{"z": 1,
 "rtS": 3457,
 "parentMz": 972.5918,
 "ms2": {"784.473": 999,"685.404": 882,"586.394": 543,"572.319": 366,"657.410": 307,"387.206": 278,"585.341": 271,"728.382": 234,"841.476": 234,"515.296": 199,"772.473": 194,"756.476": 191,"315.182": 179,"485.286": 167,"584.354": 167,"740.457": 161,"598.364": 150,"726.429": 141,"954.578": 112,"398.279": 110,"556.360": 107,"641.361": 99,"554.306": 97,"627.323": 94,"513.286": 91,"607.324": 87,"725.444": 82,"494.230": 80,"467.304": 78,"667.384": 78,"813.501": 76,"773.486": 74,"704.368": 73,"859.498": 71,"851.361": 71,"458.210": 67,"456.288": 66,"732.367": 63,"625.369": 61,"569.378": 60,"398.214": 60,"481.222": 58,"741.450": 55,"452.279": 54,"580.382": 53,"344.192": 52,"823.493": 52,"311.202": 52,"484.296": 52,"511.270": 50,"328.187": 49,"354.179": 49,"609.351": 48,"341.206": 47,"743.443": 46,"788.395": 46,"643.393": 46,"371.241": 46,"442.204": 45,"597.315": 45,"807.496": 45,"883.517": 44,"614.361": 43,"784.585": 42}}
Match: SLWKGLVGI
Confidence: confident
Mods: none
Elemental formula: C47H77N11O11
Calculated mass: 971.5804 Da
Cleavages seen: 6 of 8
Organism: Homo sapiens
Neutral mass: 971.585 Da
Order taken from the database: S1-L2, G8-I9
Ions assigned: internal-WK = 315.18, b3 = 387.21, internal-KGLV = 398.28, internal-LWKG = 485.29, b4 = 515.30, b5-18 = 554.31, b5 = 572.32, y6 = 586.39, a6 = 657.41, b6 = 685.40, a7 = 756.48, y7 = 772.47, y7+i = 773.49, b7 = 784.47, b8-18 = 823.49, precursor-18 = 954.58

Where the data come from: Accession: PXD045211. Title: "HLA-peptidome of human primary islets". Sample: Homo sapiens. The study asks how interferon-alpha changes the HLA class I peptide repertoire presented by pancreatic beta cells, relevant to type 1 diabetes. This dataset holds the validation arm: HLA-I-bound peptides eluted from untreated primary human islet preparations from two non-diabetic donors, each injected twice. Recorded for this sample: material: pancreatic islets; clinical group: non-diabetic donor; treatment: none (untreated); extract: HLA class I-bound peptides (W6/32 immunoprecipitation). Was there a digestion step? No, the peptides were measured without protease treatment. Spectra were acquired on timsTOF SCP.